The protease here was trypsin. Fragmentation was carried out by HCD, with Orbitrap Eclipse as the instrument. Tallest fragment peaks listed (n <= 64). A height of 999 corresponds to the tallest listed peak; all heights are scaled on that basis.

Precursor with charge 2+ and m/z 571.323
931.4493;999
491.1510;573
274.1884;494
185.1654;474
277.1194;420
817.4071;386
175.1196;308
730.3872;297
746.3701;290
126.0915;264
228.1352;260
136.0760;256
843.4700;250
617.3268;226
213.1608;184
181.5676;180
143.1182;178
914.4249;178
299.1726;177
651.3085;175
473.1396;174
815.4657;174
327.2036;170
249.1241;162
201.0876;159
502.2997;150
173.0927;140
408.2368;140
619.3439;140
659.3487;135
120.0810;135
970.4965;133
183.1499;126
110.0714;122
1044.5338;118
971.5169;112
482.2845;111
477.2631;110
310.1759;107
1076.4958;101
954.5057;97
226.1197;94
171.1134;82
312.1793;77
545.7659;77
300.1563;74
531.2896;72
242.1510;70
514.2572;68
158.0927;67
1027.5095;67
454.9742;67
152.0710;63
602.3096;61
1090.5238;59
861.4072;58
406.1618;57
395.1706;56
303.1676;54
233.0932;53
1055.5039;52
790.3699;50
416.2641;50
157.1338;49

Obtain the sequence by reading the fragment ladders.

Precursor m/z 571.323 at 2+ works out to 1140.631 Da neutral mass.

From a start of water plus a proton (19.018), the y ions read from the C-terminal end:
y1 175.1196: +156.1018 = R
y3 416.2641: +241.1445 = a gap consistent with L/I + Q
y4 531.2896: +115.0255 = D
y5 659.3487: +128.0591 = Q
y6 730.3872: +71.0385 = A
y7 843.4700: +113.0828 = L/I
MH+ minus the last y ion: 298.17 = an unread stretch

The b ions, taken from the N-terminus, build up from a proton (1.007):
b2 171.1134: +170.1061 = a gap consistent with A + V, or G + L/I
b3 299.1726: +128.0592 = Q

These steps get as far as <170.1061>QLAQD<241.1445>R, leaving the gaps open. Leu and Ile weigh the same, so both are written L.

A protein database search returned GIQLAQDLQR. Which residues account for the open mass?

The gap of 170.1061 is GI, calculated 170.106.
The gap of 241.1445 is LQ, calculated 241.143.
The whole peptide comes to 1140.625 Da, against 1140.631 measured.

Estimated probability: 99%
Peak identities:
ion	m/z
y1	175.1196
y3	416.2641
y4	531.2896
y5	659.3487
y6	730.3872
y7	843.4700
b2	171.1134
b3	299.1726
y1-NH3	158.0927
y8-NH3	954.5057
y8-H2O²⁺	477.2631
a2	143.1182